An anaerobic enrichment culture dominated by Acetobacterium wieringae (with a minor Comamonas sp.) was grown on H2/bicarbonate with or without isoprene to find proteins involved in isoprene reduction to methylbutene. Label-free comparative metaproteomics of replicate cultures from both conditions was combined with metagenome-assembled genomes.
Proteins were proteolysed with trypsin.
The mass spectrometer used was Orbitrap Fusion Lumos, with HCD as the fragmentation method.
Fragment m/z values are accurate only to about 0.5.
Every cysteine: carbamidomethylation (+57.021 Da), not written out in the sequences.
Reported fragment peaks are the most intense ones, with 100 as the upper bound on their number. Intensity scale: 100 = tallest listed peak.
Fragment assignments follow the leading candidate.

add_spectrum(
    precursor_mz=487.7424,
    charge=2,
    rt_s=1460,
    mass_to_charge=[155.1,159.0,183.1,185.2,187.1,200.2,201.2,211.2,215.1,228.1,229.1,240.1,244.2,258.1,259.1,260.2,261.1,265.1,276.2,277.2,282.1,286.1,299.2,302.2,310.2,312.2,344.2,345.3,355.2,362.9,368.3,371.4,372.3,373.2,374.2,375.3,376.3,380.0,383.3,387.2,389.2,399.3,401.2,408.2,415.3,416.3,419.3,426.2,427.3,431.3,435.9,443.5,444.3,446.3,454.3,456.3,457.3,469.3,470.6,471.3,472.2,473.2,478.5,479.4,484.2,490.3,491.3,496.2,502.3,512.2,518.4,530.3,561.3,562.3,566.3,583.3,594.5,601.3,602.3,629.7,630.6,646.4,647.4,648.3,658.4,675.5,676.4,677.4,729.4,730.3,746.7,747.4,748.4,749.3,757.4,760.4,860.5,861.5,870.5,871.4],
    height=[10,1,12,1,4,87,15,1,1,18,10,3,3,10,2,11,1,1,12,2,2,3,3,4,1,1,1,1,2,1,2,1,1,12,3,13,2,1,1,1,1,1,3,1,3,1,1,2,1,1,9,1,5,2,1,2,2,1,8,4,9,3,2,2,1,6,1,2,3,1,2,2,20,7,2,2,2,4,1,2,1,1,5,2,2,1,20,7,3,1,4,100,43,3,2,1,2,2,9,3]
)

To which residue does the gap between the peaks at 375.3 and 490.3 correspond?
The gap equals 115.0 and corresponds to aspartate (D), which has a residue mass of 115.0.

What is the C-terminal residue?
Lysine (K).

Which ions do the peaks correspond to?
{"276.2": "y2 +EK", "375.3": "y3 +V", "490.3": "y4 +D", "561.3": "y5 +A", "676.4": "y6 +D", "747.4": "y7 +A", "228.1": "b2 +NI", "299.2": "b3 +A", "258.1": "y2-H2O", "472.2": "y4-H2O", "729.4": "y7-H2O", "200.2": "a2", "376.3": "y3 M+1", "491.3": "y4 M+1", "562.3": "y5 M+1", "677.4": "y6 M+1", "730.3": "y7-H2O M+1", "748.4": "y7 M+1"}

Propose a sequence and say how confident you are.
NIADADVEK
Match probability: 99%
Other possibilities: -

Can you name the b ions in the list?
b2 and b3.

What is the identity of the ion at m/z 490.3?
Ion y4 is the peak at m/z 490.3: the last 4 residues (DVEK), charge 1+.

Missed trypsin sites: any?
Missed sites: 0.